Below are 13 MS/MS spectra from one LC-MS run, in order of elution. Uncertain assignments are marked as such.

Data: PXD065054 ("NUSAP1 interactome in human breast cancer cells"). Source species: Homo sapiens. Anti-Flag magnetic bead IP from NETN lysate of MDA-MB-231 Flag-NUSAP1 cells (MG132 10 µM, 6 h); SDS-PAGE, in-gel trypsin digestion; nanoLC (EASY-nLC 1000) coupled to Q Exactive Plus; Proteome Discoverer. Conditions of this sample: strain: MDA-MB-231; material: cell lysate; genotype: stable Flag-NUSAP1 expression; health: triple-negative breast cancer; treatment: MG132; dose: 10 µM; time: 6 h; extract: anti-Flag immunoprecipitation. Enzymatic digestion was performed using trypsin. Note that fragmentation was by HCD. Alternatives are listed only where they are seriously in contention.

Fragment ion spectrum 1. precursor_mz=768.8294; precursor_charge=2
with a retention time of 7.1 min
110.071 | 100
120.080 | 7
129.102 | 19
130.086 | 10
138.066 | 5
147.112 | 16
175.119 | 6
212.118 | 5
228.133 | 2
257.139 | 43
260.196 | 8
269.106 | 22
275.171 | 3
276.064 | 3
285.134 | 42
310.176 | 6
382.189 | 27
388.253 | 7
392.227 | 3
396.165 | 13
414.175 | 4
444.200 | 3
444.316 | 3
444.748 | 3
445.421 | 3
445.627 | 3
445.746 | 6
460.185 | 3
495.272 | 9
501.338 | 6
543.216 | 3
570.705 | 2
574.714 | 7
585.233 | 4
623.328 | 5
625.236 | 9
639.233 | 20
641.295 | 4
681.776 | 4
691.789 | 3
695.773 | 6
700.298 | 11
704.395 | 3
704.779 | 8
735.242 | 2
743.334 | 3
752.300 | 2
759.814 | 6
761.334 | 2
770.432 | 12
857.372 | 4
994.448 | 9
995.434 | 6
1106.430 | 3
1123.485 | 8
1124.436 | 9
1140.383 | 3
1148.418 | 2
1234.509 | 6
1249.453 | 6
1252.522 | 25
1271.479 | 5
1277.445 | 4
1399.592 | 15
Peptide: unknown

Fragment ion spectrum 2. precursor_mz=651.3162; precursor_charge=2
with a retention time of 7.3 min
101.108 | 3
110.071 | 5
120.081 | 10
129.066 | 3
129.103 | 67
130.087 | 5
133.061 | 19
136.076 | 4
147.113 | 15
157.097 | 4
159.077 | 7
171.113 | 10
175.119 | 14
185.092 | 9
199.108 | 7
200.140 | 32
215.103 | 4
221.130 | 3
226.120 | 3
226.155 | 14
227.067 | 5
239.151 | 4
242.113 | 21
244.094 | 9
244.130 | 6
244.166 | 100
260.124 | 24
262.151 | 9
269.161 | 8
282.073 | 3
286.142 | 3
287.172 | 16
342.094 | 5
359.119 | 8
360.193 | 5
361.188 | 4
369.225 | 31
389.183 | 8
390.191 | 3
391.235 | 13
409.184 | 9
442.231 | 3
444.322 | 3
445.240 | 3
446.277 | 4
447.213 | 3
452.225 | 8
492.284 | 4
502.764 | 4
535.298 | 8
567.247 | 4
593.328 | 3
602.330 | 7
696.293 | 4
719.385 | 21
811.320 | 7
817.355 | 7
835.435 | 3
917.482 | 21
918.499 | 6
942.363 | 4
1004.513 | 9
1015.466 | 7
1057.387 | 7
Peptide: AKSPTPSPS[Phospho]PPR
ID confidence: strong, 85%
Next best: AKSPTPS[Phospho]PSPPR (very weak, 10%)
These differ only in where the modification sits.
Fragment ions for the leading candidate: 175.119 y(1)+, 369.225 y(3)+, 817.355 y(7)+, 409.184 y(7)++, 1015.466 y(9)+, 200.140 b(2)+, 287.172 b(3)+, 535.298 y(5)-H3PO4+, 719.385 y(7)-H3PO4+, 360.193 y(7)-H3PO4++, 917.482 y(9)-H3PO4+, 1004.513 y(10)-H3PO4+, 502.764 y(10)-H3PO4++, 269.161 b(3)-H2O+, 835.435 b(9)-H3PO4+, 602.330 p-H3PO4++, 286.142 internal SPT, 101.108 immonium K

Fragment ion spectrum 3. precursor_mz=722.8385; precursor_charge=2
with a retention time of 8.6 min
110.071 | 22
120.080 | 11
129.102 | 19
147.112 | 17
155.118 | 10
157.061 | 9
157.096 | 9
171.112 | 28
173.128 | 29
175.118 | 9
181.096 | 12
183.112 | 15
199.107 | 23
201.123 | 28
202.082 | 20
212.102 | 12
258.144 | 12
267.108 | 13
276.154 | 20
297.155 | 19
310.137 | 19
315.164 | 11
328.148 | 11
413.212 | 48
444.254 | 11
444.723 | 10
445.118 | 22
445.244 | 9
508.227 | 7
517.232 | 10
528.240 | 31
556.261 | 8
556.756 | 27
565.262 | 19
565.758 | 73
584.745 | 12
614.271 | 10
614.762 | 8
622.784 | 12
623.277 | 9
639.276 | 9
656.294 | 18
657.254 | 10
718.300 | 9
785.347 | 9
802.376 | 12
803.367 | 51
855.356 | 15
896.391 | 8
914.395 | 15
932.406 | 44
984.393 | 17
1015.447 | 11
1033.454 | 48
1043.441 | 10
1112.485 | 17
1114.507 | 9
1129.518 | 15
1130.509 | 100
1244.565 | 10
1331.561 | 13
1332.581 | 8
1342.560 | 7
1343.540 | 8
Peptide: ISNPTEFQN[Deamidated]HEK
ID confidence: very strong, 99%
Fragment ions: 147.112 y(1)+, 276.154 y(2)+, 413.212 y(3)+, 528.240 y(4)+, 656.294 y(5)+, 803.367 y(6)+, 932.406 y(7)+, 1033.454 y(8)+, 517.232 y(8)++, 1130.509 y(9)+, 565.758 y(9)++, 622.784 y(10)++, 201.123 b(2)+, 315.164 b(3)+, 129.102 y(1)-H2O+, 258.144 y(2)-H2O+, 639.276 y(5)-NH3+, 785.347 y(6)-H2O+, 914.395 y(7)-H2O+, 508.227 y(8)-H2O++, 1112.485 y(9)-H2O+, 556.756 y(9)-H2O++, 614.271 y(10)-NH3++, 183.112 b(2)-H2O+, 297.155 b(3)-H2O+, 173.128 a(2)+, 171.112 internal PT-CO, 181.096 internal PT-H2O, 199.107 internal PT, 202.082 internal SN, 212.102 internal NP, 267.108 internal HE, 310.137 internal PTE-H2O, 328.148 internal PTE, 718.300 internal PTEFQN[Deamidated], 110.071 immonium H, 120.080 immonium F

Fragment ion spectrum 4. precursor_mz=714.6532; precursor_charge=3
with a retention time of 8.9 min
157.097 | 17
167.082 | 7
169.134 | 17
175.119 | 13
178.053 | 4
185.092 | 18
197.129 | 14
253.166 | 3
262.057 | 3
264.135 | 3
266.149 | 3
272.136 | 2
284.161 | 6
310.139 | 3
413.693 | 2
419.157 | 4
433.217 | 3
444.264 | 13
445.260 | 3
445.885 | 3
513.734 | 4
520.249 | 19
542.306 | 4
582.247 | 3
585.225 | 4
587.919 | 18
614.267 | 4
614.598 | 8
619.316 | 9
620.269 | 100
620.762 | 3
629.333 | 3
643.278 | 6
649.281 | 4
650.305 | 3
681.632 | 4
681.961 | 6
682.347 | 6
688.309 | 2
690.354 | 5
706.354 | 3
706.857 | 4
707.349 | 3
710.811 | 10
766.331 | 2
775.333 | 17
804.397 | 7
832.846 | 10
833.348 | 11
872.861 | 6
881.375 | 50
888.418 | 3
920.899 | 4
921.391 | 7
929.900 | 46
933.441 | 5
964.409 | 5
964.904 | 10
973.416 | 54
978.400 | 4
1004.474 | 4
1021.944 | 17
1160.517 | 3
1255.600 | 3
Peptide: VPSPPDEHQEAENAVSSGNR plus a sodium ion in place of a proton (+21.982 Da), site not determined
ID confidence: strong, 90%
Fragment ions: 175.119 y(1)+, 433.217 y(4)+, 520.249 y(5)+, 619.316 y(6)+, 690.354 y(7)+, 804.397 y(8)+, 933.441 y(9)+, 1004.474 y(10)+, 710.811 y(13)++, 775.333 y(14)++, 832.846 y(15)++, 881.375 y(16)++, 929.900 y(17)++, 620.269 y(17)+++, 973.416 y(18)++, 649.281 y(18)+++, 1021.944 y(19)++, 681.632 y(19)+++, 197.129 b(2)+, 284.161 b(3)+, 272.136 y(2)-NH3+, 766.331 y(14)-H2O++, 872.861 y(16)-NH3++, 920.899 y(17)-H2O++, 921.391 y(17)-NH3++, 964.409 y(18)-H2O++, 964.904 y(18)-NH3++, 266.149 b(3)-H2O+, 169.134 a(2)+, 157.097 internal PS-CO, 167.082 internal PS-H2O, 185.092 internal PS, 310.139 internal PPD, 681.961 y(19)+++ iso1, 833.348 y(15)++ iso1

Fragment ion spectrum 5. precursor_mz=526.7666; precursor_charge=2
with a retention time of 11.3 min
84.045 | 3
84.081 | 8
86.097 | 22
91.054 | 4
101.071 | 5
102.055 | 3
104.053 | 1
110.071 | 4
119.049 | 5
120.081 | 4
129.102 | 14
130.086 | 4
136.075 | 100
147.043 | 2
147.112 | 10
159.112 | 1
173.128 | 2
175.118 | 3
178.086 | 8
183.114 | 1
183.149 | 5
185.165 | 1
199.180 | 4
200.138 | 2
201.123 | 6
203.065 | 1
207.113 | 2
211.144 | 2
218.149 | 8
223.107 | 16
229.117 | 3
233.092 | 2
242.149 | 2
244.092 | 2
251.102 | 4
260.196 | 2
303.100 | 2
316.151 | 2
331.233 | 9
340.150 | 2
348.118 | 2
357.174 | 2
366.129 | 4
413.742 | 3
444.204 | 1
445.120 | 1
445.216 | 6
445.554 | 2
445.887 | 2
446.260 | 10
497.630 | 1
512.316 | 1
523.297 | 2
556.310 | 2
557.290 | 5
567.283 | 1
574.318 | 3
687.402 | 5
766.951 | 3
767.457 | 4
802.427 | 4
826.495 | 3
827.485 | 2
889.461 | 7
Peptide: YSDLQN[Deamidated]LAK
ID confidence: very strong, 99%
Fragment ions: 147.112 y(1)+, 218.149 y(2)+, 331.233 y(3)+, 446.260 y(4)+, 574.318 y(5)+, 687.402 y(6)+, 802.427 y(7)+, 889.461 y(8)+, 251.102 b(2)+, 366.129 b(3)+, 129.102 y(1)-H2O+, 130.086 y(1)-NH3+, 200.138 y(2)-H2O+, 201.123 y(2)-NH3+, 557.290 y(5)-NH3+, 233.092 b(2)-H2O+, 348.118 b(3)-H2O+, 223.107 a(2)+, 203.065 internal SD, 229.117 internal DL, 242.149 internal LQ, 244.092 internal QN[Deamidated], 316.151 internal SDL, 357.174 internal DLQ, 444.204 internal SDLQ, 84.045 immonium Q-NH3, 84.081 immonium K-NH3, 86.097 immonium L/I, 101.071 immonium Q, 136.075 immonium Y

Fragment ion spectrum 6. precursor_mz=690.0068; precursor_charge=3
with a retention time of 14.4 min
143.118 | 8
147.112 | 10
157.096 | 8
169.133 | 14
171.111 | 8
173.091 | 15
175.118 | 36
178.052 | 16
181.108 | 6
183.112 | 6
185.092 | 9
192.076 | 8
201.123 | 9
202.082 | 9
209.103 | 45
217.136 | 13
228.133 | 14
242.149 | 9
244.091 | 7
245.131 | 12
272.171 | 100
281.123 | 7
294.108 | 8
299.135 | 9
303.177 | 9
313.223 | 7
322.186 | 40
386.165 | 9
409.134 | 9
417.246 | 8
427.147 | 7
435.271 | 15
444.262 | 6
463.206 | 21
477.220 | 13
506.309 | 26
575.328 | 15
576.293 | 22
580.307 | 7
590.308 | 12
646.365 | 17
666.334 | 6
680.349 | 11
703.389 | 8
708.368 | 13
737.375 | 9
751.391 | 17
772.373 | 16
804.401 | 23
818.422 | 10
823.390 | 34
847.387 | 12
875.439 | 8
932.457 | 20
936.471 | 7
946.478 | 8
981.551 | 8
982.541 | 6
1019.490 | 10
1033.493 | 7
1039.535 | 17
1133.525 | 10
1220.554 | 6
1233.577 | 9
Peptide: no confident match

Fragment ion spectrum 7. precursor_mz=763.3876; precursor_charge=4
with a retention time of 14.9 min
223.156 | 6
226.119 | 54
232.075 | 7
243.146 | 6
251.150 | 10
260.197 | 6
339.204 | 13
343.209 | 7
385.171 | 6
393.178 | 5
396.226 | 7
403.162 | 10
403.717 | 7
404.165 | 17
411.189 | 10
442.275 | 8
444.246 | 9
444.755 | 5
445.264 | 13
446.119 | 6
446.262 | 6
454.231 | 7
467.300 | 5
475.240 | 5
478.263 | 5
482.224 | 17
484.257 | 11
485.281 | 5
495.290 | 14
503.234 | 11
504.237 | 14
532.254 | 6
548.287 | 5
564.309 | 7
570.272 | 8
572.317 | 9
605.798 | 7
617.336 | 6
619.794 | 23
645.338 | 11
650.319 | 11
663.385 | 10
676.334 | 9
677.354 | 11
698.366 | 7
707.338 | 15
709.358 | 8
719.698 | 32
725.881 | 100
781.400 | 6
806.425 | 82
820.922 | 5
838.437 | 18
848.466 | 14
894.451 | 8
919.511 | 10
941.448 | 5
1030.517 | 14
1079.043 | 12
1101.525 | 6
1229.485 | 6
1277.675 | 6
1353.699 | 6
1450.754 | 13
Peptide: GC[Propionamide]PQLGVPAPPSEAPQPPEAHLPHSAAPAR
ID confidence: weak, 40%
Next best: another sequence or form (weak, 60%)
Fragment ions: 343.209 y(3)+, 485.281 y(5)+, 243.146 y(5)++, 572.317 y(6)+, 806.425 y(8)+, 403.717 y(8)++, 919.511 y(9)+, 564.309 y(11)++, 1353.699 y(13)+, 677.354 y(13)++, 1450.754 y(14)+, 725.881 y(14)++, 484.257 y(14)+++, 838.437 y(16)++, 1030.517 y(20)++, 1079.043 y(21)++, 719.698 y(21)+++, 232.075 b(2)+, 570.272 b(5)+, 894.451 b(9)+, 781.400 y(15)-NH3++, 223.156 internal HL-CO, 226.119 internal PQ, 251.150 internal HL, 339.204 internal PQL, 385.171 internal PSEA, 396.226 internal PQLG, 411.189 internal PPSE, 482.224 internal PPSEA, 495.290 internal PQLGV, 532.254 internal PPEAH, 645.338 internal PPEAHL

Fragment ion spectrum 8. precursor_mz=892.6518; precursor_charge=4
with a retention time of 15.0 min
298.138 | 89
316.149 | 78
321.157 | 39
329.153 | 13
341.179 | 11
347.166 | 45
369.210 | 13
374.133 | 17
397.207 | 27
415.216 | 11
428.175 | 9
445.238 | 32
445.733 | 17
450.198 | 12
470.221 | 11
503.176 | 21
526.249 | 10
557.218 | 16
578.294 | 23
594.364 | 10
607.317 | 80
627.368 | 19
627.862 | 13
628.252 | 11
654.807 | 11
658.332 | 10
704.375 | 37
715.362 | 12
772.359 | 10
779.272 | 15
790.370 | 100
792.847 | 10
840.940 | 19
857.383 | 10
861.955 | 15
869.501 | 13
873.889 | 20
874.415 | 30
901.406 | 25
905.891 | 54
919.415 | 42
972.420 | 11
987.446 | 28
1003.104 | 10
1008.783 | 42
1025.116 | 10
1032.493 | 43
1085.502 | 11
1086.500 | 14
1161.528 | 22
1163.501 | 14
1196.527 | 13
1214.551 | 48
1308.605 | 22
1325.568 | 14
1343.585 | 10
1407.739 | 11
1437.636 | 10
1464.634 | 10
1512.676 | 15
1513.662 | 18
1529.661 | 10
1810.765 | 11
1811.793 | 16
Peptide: VESVEPSENEASKELEPEM[Oxidation]EFEIEPDKEC[Propionamide]K
ID confidence: moderate, 75%
Next best: another sequence or form (very weak, 25%)
Fragment ions: 321.157 y(2)+, 450.198 y(3)+, 578.294 y(4)+, 347.166 y(5)++, 790.370 y(6)+, 919.415 y(7)+, 1032.493 y(8)+, 1161.528 y(9)+, 1308.605 y(10)+, 654.807 y(10)++, 1437.636 y(11)+, 792.847 y(12)++, 1810.765 y(14)+, 905.891 y(14)++, 1512.676 y(25)++, 1008.783 y(25)+++, 316.149 b(3)+, 415.216 b(4)+, 857.383 b(8)+, 772.359 y(6)-H2O+, 901.406 y(7)-H2O+, 873.889 y(14)-CH4SO++, 298.138 b(3)-H2O+, 397.207 b(4)-H2O+, 526.249 b(5)-H2O+, 341.179 internal PDK, 374.133 internal PEM[Oxidation], 428.175 internal PSEN, 470.221 internal EPDK, 503.176 internal EPEM[Oxidation], 557.218 internal PSENE, 628.252 internal PSENEA

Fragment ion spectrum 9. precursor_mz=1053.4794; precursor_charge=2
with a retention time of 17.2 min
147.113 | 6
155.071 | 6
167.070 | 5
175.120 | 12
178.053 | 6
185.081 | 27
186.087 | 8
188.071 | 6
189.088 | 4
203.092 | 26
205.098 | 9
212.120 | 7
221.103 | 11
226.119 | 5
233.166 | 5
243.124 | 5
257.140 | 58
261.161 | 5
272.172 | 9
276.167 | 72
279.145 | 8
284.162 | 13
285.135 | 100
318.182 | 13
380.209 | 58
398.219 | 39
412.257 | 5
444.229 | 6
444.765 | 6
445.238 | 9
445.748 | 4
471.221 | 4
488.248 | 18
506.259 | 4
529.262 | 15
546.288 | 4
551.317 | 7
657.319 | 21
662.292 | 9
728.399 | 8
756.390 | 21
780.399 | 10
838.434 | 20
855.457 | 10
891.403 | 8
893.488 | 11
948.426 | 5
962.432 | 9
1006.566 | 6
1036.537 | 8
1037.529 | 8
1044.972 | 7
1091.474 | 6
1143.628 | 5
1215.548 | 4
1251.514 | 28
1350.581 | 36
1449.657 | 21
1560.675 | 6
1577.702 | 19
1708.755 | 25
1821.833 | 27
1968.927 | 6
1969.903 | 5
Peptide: HFIMQVVC[Carbamidomethyl]EATQC[Propionamide]PDTR
ID confidence: strong, 90%
Fragment ions: 175.120 y(1)+, 276.167 y(2)+, 488.248 y(4)+, 662.292 y(5)+, 891.403 y(7)+, 962.432 y(8)+, 1091.474 y(9)+, 1251.514 y(10)+, 1350.581 y(11)+, 1449.657 y(12)+, 1577.702 y(13)+, 1708.755 y(14)+, 1821.833 y(15)+, 285.135 b(2)+, 398.219 b(3)+, 529.262 b(4)+, 657.319 b(5)+, 756.390 b(6)+, 855.457 b(7)+, 471.221 y(4)-NH3+, 1560.675 y(13)-NH3+, 380.209 b(3)-H2O+, 838.434 b(7)-NH3+, 257.140 a(2)+, 1044.972 p-NH3++, 233.166 internal FI-CO, 261.161 internal FI

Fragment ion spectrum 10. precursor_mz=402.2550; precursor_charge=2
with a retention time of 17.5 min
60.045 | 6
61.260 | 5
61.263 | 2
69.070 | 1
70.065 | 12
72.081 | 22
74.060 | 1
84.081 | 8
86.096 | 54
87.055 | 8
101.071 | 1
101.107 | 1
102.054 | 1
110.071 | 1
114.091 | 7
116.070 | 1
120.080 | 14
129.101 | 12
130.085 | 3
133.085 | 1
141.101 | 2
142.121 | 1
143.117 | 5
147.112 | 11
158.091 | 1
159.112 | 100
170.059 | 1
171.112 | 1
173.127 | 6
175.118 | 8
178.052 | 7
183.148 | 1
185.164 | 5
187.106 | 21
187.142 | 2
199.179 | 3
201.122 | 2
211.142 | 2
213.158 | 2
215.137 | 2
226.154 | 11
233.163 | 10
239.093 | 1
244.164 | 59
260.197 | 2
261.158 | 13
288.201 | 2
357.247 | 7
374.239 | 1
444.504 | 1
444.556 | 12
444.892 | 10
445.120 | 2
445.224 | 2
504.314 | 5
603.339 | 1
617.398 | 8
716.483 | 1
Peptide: SVLFLPK
ID confidence: very strong, 99%
Fragment ions: 147.112 y(1)+, 244.164 y(2)+, 357.247 y(3)+, 504.314 y(4)+, 617.398 y(5)+, 187.106 b(2)+, 129.101 y(1)-H2O+, 130.085 y(1)-NH3+, 226.154 y(2)-H2O+, 60.045 a(1)+, 159.112 a(2)+, 183.148 internal LP-CO, 185.164 internal VL-CO, 211.142 internal LP, 213.158 internal VL, 233.163 internal LF-CO, 261.158 internal LF, 374.239 internal LFL, 70.065 immonium P, 72.081 immonium V, 84.081 immonium K-NH3, 86.096 immonium L/I, 101.107 immonium K, 120.080 immonium F

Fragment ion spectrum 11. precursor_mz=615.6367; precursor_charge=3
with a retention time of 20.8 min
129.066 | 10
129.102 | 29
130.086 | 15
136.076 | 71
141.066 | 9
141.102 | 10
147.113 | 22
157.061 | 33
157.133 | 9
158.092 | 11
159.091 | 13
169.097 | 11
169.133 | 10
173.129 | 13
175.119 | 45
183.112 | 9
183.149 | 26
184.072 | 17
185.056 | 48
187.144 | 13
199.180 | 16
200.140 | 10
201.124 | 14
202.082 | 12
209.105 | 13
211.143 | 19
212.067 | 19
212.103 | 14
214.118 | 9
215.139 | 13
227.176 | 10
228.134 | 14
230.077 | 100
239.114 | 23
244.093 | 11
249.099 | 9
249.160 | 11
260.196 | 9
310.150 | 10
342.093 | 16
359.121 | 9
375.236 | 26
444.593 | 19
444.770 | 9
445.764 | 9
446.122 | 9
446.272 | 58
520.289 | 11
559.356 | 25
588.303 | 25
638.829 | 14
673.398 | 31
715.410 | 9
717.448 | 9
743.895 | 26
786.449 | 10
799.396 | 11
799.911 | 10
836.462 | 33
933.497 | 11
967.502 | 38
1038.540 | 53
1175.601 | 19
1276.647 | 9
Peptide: NN[Deamidated]EPLTHAMYNLASLR
ID confidence: moderate, 65%
Next best: N[Deamidated]NEPLTHAMYNLASLR (very weak, 35%)
These differ only in where the modification sits.
Fragment ions for the leading candidate: 175.119 y(1)+, 375.236 y(3)+, 446.272 y(4)+, 559.356 y(5)+, 673.398 y(6)+, 836.462 y(7)+, 967.502 y(8)+, 1038.540 y(9)+, 1175.601 y(10)+, 588.303 y(10)++, 1276.647 y(11)+, 638.829 y(11)++, 743.895 y(13)++, 230.077 b(2)+, 359.121 b(3)+, 158.092 y(1)-NH3+, 799.911 y(14)-NH3++, 212.067 b(2)-H2O+, 342.093 b(3)-NH3+, 202.082 a(2)+, 173.129 internal SL-CO, 183.112 internal SL-H2O, 183.149 internal PL-CO, 187.144 internal LT-CO, 200.140 internal NL-CO, 201.124 internal SL, 209.105 internal HA, 211.143 internal PL, 215.139 internal LT, 228.134 internal NL, 239.114 internal TH, 310.150 internal THA, 520.289 internal PLTHA, 136.076 immonium Y

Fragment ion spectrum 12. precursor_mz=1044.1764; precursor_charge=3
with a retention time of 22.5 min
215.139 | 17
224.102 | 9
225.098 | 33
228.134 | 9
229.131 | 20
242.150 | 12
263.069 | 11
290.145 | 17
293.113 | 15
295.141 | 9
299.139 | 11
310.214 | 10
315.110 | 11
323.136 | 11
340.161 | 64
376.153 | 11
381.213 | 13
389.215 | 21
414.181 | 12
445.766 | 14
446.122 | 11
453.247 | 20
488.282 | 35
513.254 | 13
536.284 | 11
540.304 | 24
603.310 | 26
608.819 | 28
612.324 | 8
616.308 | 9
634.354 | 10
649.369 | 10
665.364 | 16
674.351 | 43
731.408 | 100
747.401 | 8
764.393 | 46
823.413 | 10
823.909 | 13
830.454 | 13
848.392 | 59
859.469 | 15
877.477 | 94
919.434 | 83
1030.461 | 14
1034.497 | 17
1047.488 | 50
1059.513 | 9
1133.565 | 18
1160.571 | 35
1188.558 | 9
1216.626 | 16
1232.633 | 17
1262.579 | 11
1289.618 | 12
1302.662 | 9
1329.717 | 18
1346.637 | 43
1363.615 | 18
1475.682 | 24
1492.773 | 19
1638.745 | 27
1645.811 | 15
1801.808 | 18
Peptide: SHPTILDIPNQLYYEGELQAC[Propionamide]ADVVDR
ID confidence: strong, 90%
Fragment ions: 290.145 y(2)+, 389.215 y(3)+, 488.282 y(4)+, 603.310 y(5)+, 674.351 y(6)+, 848.392 y(7)+, 919.434 y(8)+, 1047.488 y(9)+, 1160.571 y(10)+, 1289.618 y(11)+, 1346.637 y(12)+, 1475.682 y(13)+, 1638.745 y(14)+, 1801.808 y(15)+, 225.098 b(2)+, 536.284 b(5)+, 649.369 b(6)+, 764.393 b(7)+, 877.477 b(8)+, 1216.626 b(11)+, 608.819 b(11)++, 1329.717 b(12)+, 665.364 b(12)++, 1492.773 b(13)+, 1030.461 y(9)-NH3+, 859.469 b(8)-H2O+, 1133.565 b(20)-NH3++, 215.139 internal TI, 242.150 internal QL, 293.113 internal YE, 340.161 internal PNQ, 453.247 internal IPNQ, 540.304 internal PTILD, 616.308 internal PNQLY

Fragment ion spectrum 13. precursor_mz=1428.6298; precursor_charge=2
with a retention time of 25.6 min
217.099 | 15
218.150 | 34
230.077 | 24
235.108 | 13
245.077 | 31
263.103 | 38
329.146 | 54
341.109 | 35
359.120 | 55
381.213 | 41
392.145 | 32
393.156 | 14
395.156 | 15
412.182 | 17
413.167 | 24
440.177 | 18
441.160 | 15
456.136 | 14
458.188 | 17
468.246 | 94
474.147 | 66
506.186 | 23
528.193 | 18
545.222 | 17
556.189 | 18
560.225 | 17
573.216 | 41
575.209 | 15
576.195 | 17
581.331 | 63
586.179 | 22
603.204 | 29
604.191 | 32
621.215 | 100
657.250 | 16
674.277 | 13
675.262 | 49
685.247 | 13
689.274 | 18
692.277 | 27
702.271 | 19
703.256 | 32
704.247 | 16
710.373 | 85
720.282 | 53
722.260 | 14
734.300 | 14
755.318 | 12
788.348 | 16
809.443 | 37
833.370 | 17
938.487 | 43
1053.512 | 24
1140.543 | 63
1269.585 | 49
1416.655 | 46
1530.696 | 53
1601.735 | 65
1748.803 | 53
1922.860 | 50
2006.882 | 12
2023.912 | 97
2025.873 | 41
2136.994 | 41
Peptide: not identified